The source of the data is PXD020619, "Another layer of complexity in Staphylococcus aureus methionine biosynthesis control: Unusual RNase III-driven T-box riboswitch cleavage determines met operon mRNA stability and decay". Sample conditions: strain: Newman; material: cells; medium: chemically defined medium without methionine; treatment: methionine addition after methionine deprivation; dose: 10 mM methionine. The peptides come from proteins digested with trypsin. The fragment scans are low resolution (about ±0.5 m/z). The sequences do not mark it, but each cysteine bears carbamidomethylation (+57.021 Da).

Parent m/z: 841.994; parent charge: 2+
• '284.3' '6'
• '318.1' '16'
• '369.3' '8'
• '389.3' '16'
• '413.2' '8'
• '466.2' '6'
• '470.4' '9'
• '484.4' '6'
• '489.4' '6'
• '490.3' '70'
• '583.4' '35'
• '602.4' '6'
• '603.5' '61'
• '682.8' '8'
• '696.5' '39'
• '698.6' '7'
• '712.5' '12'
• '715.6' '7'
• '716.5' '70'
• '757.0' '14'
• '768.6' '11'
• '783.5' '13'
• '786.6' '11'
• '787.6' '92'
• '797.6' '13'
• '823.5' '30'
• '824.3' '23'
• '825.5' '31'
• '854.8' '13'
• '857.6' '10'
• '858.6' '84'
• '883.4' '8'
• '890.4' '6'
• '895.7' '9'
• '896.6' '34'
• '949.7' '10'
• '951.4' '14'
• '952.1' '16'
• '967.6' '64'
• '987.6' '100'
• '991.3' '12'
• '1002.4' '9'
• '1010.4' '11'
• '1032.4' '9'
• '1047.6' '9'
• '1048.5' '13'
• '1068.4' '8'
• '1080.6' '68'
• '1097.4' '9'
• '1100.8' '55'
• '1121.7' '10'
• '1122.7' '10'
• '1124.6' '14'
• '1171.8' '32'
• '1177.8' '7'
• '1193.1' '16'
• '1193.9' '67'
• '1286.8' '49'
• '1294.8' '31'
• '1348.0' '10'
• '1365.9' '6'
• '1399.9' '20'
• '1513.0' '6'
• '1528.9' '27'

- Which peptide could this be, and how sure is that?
    AVLIDAIEAALITAYK[Label:13C(6)15N(2)]: very high

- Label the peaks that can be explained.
  - 284.3: b3
- 318.1: y2
- 369.3: a4
- 389.3: y3
- 484.4: a5
- 490.3: y4
- 583.4: b6
- 603.5: y5
- 696.5: b7
- 698.6: y6-18
- 716.5: y6
- 757.0: y14^2+
- 787.6: y7
- 797.6: y15-18^2+ or a8
- 825.5: b8
- 858.6: y8
- 896.6: b9
- 949.7: b10-18
- 967.6: b10
- 987.6: y9
- 1080.6: b11
- 1100.8: y10
- 1171.8: y11
- 1193.9: b12
- 1286.8: y12
- 1294.8: b13
- 1365.9: b14
- 1399.9: y13
- 1513.0: y14
- 1528.9: b15